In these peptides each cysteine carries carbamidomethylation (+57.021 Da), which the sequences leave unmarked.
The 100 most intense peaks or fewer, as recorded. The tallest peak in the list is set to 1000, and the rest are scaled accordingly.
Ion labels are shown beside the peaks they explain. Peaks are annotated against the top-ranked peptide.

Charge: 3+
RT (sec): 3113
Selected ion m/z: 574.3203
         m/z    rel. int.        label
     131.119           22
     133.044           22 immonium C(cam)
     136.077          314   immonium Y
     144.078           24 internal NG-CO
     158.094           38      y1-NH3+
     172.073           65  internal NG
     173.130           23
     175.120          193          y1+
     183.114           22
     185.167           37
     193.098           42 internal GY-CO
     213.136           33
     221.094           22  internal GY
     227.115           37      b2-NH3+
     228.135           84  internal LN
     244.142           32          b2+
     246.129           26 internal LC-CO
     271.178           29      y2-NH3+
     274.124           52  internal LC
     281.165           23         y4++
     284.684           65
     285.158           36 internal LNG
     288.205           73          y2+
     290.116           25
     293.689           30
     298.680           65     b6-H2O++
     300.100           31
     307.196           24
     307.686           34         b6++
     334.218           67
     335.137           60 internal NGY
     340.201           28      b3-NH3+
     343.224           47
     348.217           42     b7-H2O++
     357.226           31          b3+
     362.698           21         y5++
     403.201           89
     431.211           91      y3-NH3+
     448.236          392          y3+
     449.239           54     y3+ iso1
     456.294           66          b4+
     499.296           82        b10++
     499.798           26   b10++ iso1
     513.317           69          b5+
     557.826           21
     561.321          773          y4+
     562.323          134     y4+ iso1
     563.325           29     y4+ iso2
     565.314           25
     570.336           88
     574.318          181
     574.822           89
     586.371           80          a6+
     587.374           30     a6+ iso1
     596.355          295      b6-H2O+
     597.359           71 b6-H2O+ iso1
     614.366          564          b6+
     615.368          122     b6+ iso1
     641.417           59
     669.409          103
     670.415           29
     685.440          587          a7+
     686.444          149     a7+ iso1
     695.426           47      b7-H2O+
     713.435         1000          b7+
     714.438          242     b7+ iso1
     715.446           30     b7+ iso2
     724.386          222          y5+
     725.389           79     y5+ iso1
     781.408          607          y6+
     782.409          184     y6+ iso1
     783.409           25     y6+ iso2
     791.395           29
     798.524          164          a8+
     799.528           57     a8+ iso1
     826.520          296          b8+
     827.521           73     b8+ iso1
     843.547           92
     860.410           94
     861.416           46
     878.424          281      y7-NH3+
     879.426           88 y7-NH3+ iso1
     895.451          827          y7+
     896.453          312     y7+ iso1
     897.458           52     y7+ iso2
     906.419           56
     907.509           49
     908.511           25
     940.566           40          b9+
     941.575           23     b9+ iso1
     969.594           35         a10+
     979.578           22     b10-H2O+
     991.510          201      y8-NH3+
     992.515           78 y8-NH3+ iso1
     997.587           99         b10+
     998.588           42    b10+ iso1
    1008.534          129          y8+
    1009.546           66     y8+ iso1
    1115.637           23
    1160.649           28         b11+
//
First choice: SRLVGTVLNGYLCLR 99%
Modifications: only the fixed ones | Formula: C75H129N23O21S | Calculated mass: 1719.9454 Da | Precursor error: -3.7 ppm | Cleavages seen: 13 of 14 | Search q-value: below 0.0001 | Measured neutral mass: 1719.939 Da | Residues the ladder does not order: S1-R2

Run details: The proteins had been digested by trypsin. Peptides were fragmented with HCD and the spectra were recorded on Orbitrap Exploris 480.